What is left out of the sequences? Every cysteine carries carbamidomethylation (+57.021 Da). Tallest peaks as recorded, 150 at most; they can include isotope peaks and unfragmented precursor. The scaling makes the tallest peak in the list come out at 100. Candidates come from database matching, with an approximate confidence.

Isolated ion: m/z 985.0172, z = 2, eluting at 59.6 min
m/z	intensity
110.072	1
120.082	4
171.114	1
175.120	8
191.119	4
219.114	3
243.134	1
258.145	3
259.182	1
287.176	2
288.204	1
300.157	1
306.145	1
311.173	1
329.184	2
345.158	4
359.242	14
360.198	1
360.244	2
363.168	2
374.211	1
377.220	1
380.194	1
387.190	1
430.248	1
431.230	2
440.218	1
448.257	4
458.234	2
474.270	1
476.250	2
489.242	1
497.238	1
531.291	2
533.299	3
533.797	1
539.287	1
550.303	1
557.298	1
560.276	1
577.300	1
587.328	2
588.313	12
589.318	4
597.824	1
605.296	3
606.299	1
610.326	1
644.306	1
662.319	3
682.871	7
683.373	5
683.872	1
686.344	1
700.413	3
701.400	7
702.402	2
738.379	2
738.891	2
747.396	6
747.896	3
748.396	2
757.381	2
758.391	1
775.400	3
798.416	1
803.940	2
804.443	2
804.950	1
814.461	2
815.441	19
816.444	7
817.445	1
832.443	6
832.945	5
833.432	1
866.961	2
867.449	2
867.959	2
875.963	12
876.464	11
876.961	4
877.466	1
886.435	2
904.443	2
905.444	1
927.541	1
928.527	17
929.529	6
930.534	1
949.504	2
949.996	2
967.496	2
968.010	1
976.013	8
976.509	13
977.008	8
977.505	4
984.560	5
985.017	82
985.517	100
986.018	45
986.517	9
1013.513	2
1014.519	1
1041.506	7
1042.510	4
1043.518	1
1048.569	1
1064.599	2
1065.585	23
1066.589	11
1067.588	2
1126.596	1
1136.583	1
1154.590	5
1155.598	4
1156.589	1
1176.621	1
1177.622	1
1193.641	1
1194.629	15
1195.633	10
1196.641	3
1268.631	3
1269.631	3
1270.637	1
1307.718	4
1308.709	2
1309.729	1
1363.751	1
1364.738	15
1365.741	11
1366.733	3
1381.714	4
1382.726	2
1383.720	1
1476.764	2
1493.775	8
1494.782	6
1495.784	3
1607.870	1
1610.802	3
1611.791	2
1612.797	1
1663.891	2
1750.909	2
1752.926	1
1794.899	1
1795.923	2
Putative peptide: AFSGLEGLEHLNLGGN(+0.98)AIR - confident
PTMs: deamidation on N16; Bonds covered: 18 of 18; Protein: Leucine-rich repeats and immunoglobulin-like domains protein 1 (LRIG1, Q96JA1)
Peak labels: 175.120 y1, 288.204 y2, 359.242 y3, 474.270 y4, 531.291 y5, 588.313 y6, 701.400 y7, 815.441 y8, 928.527 y9, 1065.585 y10, 533.299 y10++, 1194.629 y11, 597.824 y11++, 1307.718 y12, 1364.738 y13, 682.871 y13++, 1493.775 y14, 747.396 y14++, 803.940 y15++, 1663.891 y16, 832.443 y16++, 1750.909 y17, 875.963 y17++, 949.504 y18++, 219.114 b2, 306.145 b3, 363.168 b4, 476.250 b5, 605.296 b6, 662.319 b7, 775.400 b8, 904.443 b9, 1041.506 b10, 1154.590 b11, 1268.631 b12, 1381.714 b13, 1610.802 b16, 1794.899 b18, 798.416 y8-NH3, 1048.569 y10-NH3, 1176.621 y11-H2O, 1476.764 y14-NH3, 738.379 y14-H2O++, 866.961 y17-H2O++, 867.449 y17-NH3++, 345.158 b4-H2O, 644.306 b7-H2O, 886.435 b9-H2O, 1136.583 b11-H2O, 191.119 a2, 448.257 a5, 577.300 a6, 1013.513 a10, 1126.596 a11, 976.013 precursor-H2O++, 976.509 precursor-NH3++, 985.017 precursor++, 171.114 internal-GL, 243.134 internal-LE, 258.145 internal-SGL, 300.157 internal-GLE, 380.194 internal-LEH, 387.190 internal-SGLE, 110.072 imm. H, 120.082 imm. F, 360.244 y3 13C, 533.797 y10++ 13C, 589.318 y6 13C, 606.299 b6 13C, 683.373 y13++ 13C, 683.872 y13++ 13C2, 702.402 y7 13C, 747.896 y14++ 13C, 748.396 y14++ 13C2, 804.443 y15++ 13C, 804.950 y15++ 13C2, 816.444 y8 13C, 817.445 y8 13C2, 832.945 y16++ 13C, 876.464 y17++ 13C, 876.961 y17++ 13C2, 877.466 y17++ 13C3, 905.444 b9 13C, 929.529 y9 13C, 930.534 y9 13C2, 977.008 precursor-NH3++ 13C, 977.505 precursor-NH3++ 13C2, 985.517 precursor++ 13C, 986.018 precursor++ 13C2, 986.517 precursor++ 13C3, 1014.519 a10 13C, 1042.510 b10 13C, 1043.518 b10 13C2, 1066.589 y10 13C, 1067.588 y10 13C2, 1155.598 b11 13C, 1177.622 y11-H2O 13C, 1195.633 y11 13C, 1196.641 y11 13C2, 1269.631 b12 13C, 1270.637 b12 13C2, 1365.741 y13 13C, 1366.733 y13 13C2, 1382.726 b13 13C, 1383.720 b13 13C2, 1494.782 y14 13C, 1495.784 y14 13C2

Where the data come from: The material is from Homo sapiens. Proteins were proteolysed with trypsin. Dissociation method: HCD.